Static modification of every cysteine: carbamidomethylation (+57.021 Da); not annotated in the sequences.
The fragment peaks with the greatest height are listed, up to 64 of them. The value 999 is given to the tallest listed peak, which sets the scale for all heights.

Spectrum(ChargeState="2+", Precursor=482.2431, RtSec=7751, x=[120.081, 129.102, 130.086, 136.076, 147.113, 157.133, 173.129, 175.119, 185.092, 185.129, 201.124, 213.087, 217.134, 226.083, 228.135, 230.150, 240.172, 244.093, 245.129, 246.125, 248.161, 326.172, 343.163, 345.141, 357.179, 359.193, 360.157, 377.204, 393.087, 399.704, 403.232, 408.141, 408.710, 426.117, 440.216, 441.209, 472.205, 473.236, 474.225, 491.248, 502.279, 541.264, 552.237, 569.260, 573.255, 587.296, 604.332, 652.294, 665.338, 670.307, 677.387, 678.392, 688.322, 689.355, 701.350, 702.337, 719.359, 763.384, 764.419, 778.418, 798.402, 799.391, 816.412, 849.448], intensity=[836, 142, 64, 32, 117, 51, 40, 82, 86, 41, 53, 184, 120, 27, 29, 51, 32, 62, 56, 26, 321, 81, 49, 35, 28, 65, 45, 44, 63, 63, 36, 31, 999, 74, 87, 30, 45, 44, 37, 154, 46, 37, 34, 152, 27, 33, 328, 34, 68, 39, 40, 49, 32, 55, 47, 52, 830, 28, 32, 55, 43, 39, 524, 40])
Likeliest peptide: FPDLNETK [secure]
Modified residues: none | Elemental formula: C43H66N10O15 | Calculated monoisotopic mass: 962.4709 Da | Mass error: +0.8 ppm | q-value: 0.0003 | Neutral mass: 962.472 Da | Order taken from the database: none
Fragment ions:
imm. F 120.081
y1-H2O+ 129.102
y1-NH3+ 130.086
y1+ 147.113
internal PD-CO 185.092
internal PD 213.087
a2+ 217.134
internal NE-H2O 226.083
internal LN 228.135
y2-H2O+ 230.150
internal NE 244.093
b2+ 245.129
y4++ 246.125
y2+ 248.161
internal PDL 326.172
internal DLN 343.163
internal NET 345.141
internal LNE 357.179
y3-H2O+ 359.193
b3+ 360.157
y3+ 377.204
y7-H2O++ 399.704
y7++ 408.710
internal PDLN 440.216
internal DLNE 472.205
b4+ 473.236
y4-NH3+ 474.225
y4+ 491.248
internal PDLNE 569.260
y5+ 604.332
internal PDLNET 670.307
y6-H2O+ 701.350
y6-NH3+ 702.337
y6+ 719.359
y7-H2O+ 798.402
y7-NH3+ 799.391
y7+ 816.412

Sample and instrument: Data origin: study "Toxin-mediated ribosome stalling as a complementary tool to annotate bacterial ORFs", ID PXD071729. Species: Mycobacterium tuberculosis H37Rv. Peptides were generated by digestion with trypsin. The peptides were measured on Orbitrap Eclipse.